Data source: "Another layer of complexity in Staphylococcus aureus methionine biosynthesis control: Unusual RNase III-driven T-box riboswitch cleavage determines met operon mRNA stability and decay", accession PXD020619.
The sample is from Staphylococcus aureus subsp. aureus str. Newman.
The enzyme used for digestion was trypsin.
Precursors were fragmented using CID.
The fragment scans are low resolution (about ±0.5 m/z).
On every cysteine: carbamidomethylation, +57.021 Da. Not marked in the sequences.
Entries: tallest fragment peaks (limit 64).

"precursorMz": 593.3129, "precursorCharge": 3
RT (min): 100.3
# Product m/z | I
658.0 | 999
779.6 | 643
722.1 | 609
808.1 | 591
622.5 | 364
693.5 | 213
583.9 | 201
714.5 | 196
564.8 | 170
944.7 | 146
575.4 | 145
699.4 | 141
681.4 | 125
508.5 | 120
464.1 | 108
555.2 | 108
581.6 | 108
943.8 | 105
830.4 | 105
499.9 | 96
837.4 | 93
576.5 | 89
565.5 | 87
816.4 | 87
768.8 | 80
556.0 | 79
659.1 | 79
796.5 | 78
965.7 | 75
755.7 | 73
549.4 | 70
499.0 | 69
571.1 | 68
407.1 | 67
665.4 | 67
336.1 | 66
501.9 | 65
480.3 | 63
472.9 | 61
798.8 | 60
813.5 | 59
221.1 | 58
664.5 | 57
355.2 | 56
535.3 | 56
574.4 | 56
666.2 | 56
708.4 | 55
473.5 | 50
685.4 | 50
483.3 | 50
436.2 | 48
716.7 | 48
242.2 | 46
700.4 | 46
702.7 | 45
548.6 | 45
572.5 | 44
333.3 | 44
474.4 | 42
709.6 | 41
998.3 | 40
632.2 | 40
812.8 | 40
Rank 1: YGDGAADIAPIFGLNKR (99%)
Explained intensity: 57%
Cleavages seen: 10 of 16
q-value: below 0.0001
Source protein: NH(3)-dependent NAD(+) synthetase (nadE, A6QIE0)
Measured neutral mass: 1776.917 Da
Assignments: 221.1 [b2]; 336.1 [b3]; 464.1 [b5]; 472.9 [y8 2+]; 508.5 [y9 2+]; 535.3 [b6]; 564.8 [y10 2+]; 622.5 [y11 2+]; 632.2 [b7-H2O]; 658.0 [y12 2+]; 681.4 [b14 2+]; 693.5 [y13 2+]; 722.1 [y14 2+]; 779.6 [y15 2+]; 808.1 [y16 2+]; 816.4 [b9-H2O]; 830.4 [y7-NH3]; 944.7 [y8]